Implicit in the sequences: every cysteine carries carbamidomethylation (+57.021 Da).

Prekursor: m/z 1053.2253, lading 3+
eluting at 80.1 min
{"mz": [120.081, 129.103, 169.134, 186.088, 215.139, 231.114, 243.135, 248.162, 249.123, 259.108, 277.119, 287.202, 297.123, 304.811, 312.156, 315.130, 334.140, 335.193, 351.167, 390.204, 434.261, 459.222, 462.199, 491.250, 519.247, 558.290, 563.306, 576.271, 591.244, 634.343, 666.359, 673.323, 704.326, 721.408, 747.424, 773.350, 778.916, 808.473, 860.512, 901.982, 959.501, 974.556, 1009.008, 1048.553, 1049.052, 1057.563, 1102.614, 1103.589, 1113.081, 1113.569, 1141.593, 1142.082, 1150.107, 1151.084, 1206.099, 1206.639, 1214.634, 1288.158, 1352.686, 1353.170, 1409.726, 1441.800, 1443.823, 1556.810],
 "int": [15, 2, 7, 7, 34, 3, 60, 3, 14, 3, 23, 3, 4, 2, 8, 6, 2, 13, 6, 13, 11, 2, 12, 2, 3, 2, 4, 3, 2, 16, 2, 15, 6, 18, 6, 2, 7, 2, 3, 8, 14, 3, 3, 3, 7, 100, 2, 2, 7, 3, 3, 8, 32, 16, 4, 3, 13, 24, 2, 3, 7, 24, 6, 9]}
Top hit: [+42.0106]-LGKIEFEGQPVDFVDPNKQNLIAEVSTK 0.90
Chemical formula: C142H225N35O46; Monoisotopic mass: 3156.6343 Da; Precursor mass error: +6.3 ppm; Share of listed intensity explained: 86%; From protein: Carbamoyl-phosphate synthase [ammonia], mitochondrial (CPS1, P31327); Species: Homo sapiens; Order not fixed by the main ion series: L1-I4, G8-Q9, F13-V14, P16-K18, T27-K28
Interpreted peaks:
120.081 imm. F
129.103 y1-H2O
186.088 internal GQ
215.139 internal IE-CO
243.135 internal IE
248.162 y2
249.123 internal EF-CO
259.108 internal EF-H2O
277.119 internal EF
297.123 internal EGQ-H2O
312.156 internal PVD
315.130 internal EGQ
334.140 internal FEG
335.193 y3
390.204 internal IEF
434.261 y4
459.222 internal PVDF
462.199 internal FEGQ
519.247 internal IEFE
558.290 internal PVDFV
563.306 y5
634.343 y6
673.323 internal PVDFVD
721.408 y13^2
747.424 y7
778.916 y14^2
860.512 y8
901.982 y16^2
959.501 y17^2
974.556 y9
1048.553 y19-H2O^2
1049.052 y19-NH3^2
1057.563 y19^2
1102.614 y10
1113.081 y20-NH3^2
1141.593 b10
1150.107 y21^2
1206.099 b21^2
1214.634 y22^2
1288.158 y23^2
1352.686 y24^2
1441.800 y13
1556.810 y14

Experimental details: Species: Homo sapiens. Peptides were fragmented with HCD.